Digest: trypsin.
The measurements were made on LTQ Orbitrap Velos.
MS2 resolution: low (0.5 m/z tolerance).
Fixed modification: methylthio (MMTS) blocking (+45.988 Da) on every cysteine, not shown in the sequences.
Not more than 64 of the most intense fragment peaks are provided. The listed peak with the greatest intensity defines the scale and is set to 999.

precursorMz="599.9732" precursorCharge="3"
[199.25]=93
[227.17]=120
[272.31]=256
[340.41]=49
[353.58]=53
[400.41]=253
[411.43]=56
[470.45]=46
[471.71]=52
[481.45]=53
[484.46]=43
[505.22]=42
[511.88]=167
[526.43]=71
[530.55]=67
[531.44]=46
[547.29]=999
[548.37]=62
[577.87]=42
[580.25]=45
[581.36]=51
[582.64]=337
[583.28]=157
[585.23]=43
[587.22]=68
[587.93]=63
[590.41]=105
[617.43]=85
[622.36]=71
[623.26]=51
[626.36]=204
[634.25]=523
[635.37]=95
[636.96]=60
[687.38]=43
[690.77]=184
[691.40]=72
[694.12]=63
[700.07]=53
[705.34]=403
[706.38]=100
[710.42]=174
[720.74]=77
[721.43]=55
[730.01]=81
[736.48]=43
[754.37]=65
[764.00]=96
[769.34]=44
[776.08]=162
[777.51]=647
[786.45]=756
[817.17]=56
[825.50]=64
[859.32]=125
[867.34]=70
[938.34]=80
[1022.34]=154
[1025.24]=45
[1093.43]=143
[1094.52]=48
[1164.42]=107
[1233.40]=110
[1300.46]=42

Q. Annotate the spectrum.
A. a2 199.25 | b2 227.17 | y2 272.31 | b3 340.41 | y3 400.41 | b4 411.43 | y8^2+ 470.45 | b9^2+ 511.88 | b5 526.43 | y4 547.29 | y4 13C 548.37 | b11^2+ 582.64 | b12^2+ 626.36 | y5 634.25 | y5 13C 635.37 | y11^2+ 636.96 | y6-18 687.38 | b13-18^2+ 690.77 | b13^2+ 700.07 | y6 705.34 | y6 13C 706.38 | b7 710.42 | y13^2+ 730.01 | b14^2+ 764.00 | y7 776.08 | y14-18^2+ 777.51 | y14^2+ 786.45 | b8 859.32 | b9 1022.34 | b10 1093.43 | b10 13C 1094.52 | b11 1164.42

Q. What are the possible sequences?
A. LILADALCYAASFQPR
Certainty: near certain

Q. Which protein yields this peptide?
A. Cytosol aminopeptidase (BEMITA_LOCUS13471, A0A9P0AMW6), residues 366 to 381.

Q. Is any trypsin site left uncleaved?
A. Missed sites: 0.

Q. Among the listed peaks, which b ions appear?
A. b2, b3, b4, b5, b7, b8, b9, b10, b11, b12, b13 and b14.